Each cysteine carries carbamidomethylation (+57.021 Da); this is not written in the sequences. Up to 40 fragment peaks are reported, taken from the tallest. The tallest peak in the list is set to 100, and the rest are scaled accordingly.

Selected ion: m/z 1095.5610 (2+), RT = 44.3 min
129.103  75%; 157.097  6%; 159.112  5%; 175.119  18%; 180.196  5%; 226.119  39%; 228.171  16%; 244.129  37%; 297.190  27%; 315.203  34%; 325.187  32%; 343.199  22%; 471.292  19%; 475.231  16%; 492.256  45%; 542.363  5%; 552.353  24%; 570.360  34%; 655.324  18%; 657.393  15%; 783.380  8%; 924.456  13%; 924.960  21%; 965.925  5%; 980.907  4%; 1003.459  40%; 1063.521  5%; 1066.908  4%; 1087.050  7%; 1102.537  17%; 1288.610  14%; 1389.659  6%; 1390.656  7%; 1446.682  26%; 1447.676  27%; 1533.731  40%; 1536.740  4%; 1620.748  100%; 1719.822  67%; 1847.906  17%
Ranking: {"VGSVKVSSGTWVGYQYPGYR": "high, 99%"}
PTMs: none | Chemical formula: C101H148N26O29 | Theoretical neutral mass: 2189.0906 Da | Precursor mass error: +7.7 ppm | Bonds covered: 15 of 19 | Taxon: Homo sapiens
Ions assigned: 175.119: y1, 492.256: y4, 655.324: y5, 783.380: y6, 1003.459: y8, 1102.537: y9, 1288.610: y10, 1389.659: y11, 1446.682: y12, 1620.748: y14, 1719.822: y15, 1847.906: y16, 924.456: y16^2+, 157.097: b2, 244.129: b3, 343.199: b4, 471.292: b5, 570.360: b6, 657.393: b7, 475.231: y4-NH3, 226.119: b3-H2O, 325.187: b4-H2O, 552.353: b6-H2O, 129.103: a2, 315.203: a4, 542.363: a6, 1087.050: precursor-NH3^2+, 228.171: int VK, 924.960: y16^2+ isotope, 1390.656: y11 isotope, 1447.676: y12 isotope

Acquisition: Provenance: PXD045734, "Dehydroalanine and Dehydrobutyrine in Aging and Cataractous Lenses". Origin (species): Homo sapiens. Digestion of the proteins employed trypsin. The fragmentation method was HCD, and the measurements were made on Q Exactive.